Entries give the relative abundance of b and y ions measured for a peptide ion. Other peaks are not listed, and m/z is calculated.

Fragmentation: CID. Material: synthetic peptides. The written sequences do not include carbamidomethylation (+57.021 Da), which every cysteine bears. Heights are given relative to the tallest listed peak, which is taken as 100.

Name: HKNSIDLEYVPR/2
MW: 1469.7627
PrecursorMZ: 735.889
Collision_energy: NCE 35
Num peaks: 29
266.161 15 b2
272.172 10 y2
348.177 1 b6++
371.240 5 y3
380.204 4 b3
446.232 1 y7++
467.236 2 b4
469.241 1 b8++
502.774 1 y8++
534.303 21 y4
546.290 1 y9++
580.320 8 b5
600.306 1 b10++
603.312 1 y10++
648.833 1 b11++
663.346 12 y5
667.359 34 y11++
695.347 24 b6
776.430 43 y6
808.431 5 b7
891.457 29 y7
937.474 10 b8
1004.541 11 y8
1091.573 33 y9
1100.537 5 b9
1199.605 13 b10
1205.616 100 y10
1296.658 1 b11
1333.711 6 y11

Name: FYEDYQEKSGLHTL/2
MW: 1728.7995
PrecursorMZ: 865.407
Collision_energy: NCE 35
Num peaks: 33
311.139 19 b2
370.208 18 y3
378.224 1 y7++
440.182 8 b3
483.293 7 y4
506.775 2 y9++
540.314 14 y5
552.238 7 b8++
555.209 27 b4
588.306 12 y10++
624.264 6 b10++
627.346 27 y6
645.820 21 y11++
680.806 3 b11++
710.341 39 y12++
718.272 32 b5
749.336 100 b12++
755.441 55 y7
791.873 39 y13++
799.860 81 b13++
846.330 28 b6
884.484 28 y8
975.373 32 b7
1012.542 26 y9
1103.468 9 b8
1175.605 46 y10
1190.500 19 b9
1247.521 10 b10
1290.632 24 y11
1360.606 37 b11
1419.675 19 y12
1497.664 7 b12
1582.738 1 y13

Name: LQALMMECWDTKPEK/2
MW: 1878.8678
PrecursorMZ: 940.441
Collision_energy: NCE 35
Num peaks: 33
276.155 2 y2
313.187 21 b3
373.208 79 y3
426.271 15 b4
452.232 2 y7++
501.303 15 y4
532.247 2 y8++
557.312 11 b5
596.769 2 y9++
602.351 55 y5
662.289 3 y10++
688.352 26 b6
717.378 23 y6
784.351 27 y12++
802.867 2 b13++
817.395 43 b7
819.870 100 y13++
867.388 10 b14++
883.899 24 y14++
903.457 37 y7
977.425 7 b8
1063.488 49 y8
1163.505 13 b9
1192.530 71 y9
1278.532 46 b10
1323.571 90 y10
1379.579 23 b11
1454.611 81 y11
1507.674 34 b12
1567.695 15 y12
1604.727 3 b13
1638.732 23 y13
1733.770 3 b14

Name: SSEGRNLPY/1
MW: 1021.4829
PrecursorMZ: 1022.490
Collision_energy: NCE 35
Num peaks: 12
304.114 1 b3
361.135 1 b4
392.218 1 y3
506.261 1 y4
517.237 23 b5
631.279 35 b6
662.362 2 y5
719.383 100 y6
744.363 30 b7
841.416 9 b8
848.426 4 y7
935.458 2 y8

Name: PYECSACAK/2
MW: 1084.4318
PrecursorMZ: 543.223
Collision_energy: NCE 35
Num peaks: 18
218.150 4 y2
225.112 1 y4++
261.123 26 b2
348.644 1 y6++
378.181 8 y3
390.166 18 b3
413.165 1 y7++
449.218 8 y4
494.697 11 y8++
536.250 20 y5
550.197 4 b4
637.229 3 b5
696.280 39 y6
708.266 3 b6
825.323 100 y7
868.296 5 b7
939.333 6 b8
988.386 26 y8

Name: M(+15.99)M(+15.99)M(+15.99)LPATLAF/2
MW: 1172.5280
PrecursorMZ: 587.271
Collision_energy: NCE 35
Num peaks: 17
166.086 8 y1
237.123 57 y2
295.078 2 b2
350.207 18 y3
442.113 5 b3
451.255 14 y4
522.292 11 y5
555.198 50 b4
619.345 35 y6
652.250 4 b5
723.287 23 b6
732.429 7 y7
824.335 66 b7
879.464 8 y8
937.419 100 b8
1008.456 48 b9
1026.500 2 y9